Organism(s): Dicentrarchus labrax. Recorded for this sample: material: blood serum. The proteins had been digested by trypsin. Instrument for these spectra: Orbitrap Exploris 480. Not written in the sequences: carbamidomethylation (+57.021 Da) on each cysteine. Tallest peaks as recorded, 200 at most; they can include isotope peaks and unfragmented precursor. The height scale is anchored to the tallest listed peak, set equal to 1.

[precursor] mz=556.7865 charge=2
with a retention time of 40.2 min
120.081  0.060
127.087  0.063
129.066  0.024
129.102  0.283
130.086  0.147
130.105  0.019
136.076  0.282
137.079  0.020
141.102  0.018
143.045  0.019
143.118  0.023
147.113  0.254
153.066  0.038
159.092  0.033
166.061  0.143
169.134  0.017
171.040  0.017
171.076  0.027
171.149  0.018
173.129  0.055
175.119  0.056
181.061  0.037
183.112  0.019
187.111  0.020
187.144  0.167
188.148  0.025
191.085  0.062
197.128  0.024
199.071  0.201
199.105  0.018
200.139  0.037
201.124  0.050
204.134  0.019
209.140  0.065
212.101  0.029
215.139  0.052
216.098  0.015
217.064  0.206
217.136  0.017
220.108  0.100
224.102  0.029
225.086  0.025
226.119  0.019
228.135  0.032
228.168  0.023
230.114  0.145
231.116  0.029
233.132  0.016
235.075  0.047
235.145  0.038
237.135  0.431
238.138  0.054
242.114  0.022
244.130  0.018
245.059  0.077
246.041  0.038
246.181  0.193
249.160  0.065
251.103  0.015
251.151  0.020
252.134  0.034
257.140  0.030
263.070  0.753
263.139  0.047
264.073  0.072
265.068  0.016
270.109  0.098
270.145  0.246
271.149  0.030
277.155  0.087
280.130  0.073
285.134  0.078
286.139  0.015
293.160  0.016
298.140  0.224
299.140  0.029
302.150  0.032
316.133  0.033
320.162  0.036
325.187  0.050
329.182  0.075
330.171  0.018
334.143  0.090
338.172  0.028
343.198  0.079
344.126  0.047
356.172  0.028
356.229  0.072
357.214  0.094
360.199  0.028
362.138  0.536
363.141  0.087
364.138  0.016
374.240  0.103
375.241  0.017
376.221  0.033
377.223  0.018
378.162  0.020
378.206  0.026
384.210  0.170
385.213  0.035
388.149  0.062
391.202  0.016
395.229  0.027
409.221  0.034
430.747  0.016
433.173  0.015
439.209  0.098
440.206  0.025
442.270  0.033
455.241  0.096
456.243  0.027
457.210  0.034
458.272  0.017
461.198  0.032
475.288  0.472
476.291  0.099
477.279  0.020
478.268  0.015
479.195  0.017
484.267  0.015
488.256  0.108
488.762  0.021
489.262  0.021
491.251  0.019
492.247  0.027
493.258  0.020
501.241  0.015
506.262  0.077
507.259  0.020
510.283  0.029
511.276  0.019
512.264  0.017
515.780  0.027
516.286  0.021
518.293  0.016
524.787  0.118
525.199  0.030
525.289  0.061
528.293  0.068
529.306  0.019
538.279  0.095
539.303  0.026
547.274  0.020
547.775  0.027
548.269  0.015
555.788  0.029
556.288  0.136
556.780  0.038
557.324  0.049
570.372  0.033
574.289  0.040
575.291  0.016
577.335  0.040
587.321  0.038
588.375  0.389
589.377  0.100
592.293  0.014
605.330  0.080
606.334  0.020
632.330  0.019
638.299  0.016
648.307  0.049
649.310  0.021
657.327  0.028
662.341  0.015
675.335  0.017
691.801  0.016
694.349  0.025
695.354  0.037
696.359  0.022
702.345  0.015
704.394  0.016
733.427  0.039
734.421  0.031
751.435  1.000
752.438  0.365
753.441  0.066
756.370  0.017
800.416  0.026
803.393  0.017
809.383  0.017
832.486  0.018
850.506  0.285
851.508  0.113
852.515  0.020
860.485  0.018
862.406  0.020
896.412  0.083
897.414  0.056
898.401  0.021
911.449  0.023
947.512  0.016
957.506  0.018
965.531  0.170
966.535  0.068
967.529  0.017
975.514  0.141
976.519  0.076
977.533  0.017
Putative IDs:
1. M[Oxidation]DVYLTQVK (near certain, 99%)
Chemical formula: C49H81N11O16S
Theoretical neutral mass: 1111.5583 Da
Precursor error: +0.1 ppm
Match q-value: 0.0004
Taxon: Dicentrarchus labrax
Order taken from the database: none
Fragment annotation: y1 = 147.113 | y2 = 246.181 | y3 = 374.240 | y4 = 475.288 | y5 = 588.375 | y6 = 751.435 | y6^2 = 376.221 | y7 = 850.506 | y8 = 965.531 | b2 = 263.070 | b3 = 362.138 | b4 = 525.199 | y1-18 = 129.102 | y1-17 = 130.086 | y3-18 = 356.229 | y3-17 = 357.214 | y6-18 = 733.427 | y7-18 = 832.486 | y8-18 = 947.512 | b2-64 = 199.071 | b2-18 = 245.059 | b3-64 = 298.140 | b3-18 = 344.126 | b5-64 = 574.289 | b6-64 = 675.335 | b7-64 = 803.393 | a2 = 235.075 | a3 = 334.143 | parent-64^2 = 524.787 | parent-17^2 = 548.269 | LT-28 internal = 187.144 | LT-18 internal = 197.128 | QV-28 internal = 200.139 | LT internal = 215.139 | QV internal = 228.135 | TQ internal = 230.114 | VY-28 internal = 235.145 | YL-28 internal = 249.160 | VY internal = 263.139 | YL internal = 277.155 | LTQ-18 internal = 325.187 | TQV internal = 329.182 | LTQ internal = 343.198 | LTQV internal = 442.270 | DVYL internal = 491.251 | YLTQ internal = 506.262 | imm(Y) = 136.076 | y1-18+i = 130.105 | imm(Y)+i = 137.079 | LT-28 internal+i = 188.148 | TQ internal+i = 231.116 | b2+i = 264.073 | b3+i = 363.141 | y3+i = 375.241 | y4+i = 476.291 | parent-64^2+i = 525.289 | b5-64+i = 575.291 | y5+i = 589.377 | y6+i = 752.438 | y6+2i = 753.441 | y7+i = 851.508 | y7+2i = 852.515 | y8+i = 966.535